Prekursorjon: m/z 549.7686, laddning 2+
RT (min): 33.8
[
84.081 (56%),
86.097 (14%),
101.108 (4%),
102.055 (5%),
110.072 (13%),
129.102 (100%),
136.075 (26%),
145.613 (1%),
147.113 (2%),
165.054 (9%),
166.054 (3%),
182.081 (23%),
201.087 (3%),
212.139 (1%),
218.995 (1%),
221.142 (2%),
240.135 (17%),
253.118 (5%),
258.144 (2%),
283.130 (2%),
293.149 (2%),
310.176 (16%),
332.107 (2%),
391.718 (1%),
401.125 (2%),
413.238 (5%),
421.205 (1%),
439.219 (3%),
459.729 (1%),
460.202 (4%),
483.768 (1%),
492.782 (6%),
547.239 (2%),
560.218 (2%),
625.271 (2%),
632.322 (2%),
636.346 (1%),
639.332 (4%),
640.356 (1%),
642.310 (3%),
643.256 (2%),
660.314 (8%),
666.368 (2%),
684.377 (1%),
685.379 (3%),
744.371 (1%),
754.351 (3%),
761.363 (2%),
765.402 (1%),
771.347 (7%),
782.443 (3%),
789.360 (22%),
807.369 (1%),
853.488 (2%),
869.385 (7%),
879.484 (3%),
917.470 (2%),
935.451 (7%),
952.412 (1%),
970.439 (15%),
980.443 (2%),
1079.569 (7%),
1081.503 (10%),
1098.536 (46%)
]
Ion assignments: K-NH3 immonium 84.081, L/I immonium 86.097, a1 101.108, E immonium 102.055, Y immonium 136.075, y1 182.081, b2-H2O 212.139, y2-NH3 293.149, y2 310.176, int. TDD 332.107, y3-H2O 421.205, y3 439.219, b4 460.202, b5 547.239, a6 632.322, y5 639.332, b6-H2O 642.310, b6 660.314, y6 754.351, a7 761.363, b7-H2O 771.347, b7 789.360, y7 869.385, b8 917.470, y8-H2O 952.412, y8 970.439, precursor 1098.536
Top hit: KTDDSLEKY, near certain
Modified residues: none; Molecular formula: C47H75N11O19; Precursor error: -1.3 ppm; Intensity explained: 55%; Bond coverage: 8 of 8; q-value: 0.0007; Observed mass: 1097.523 Da; Residues the ladder does not order: none

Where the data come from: The origin of the sample is Homo sapiens. Conditions of this sample: extract: MHC class I immunoprecipitated peptides. Protease treatment was omitted before the peptides were measured. MS instrument: orbitrap.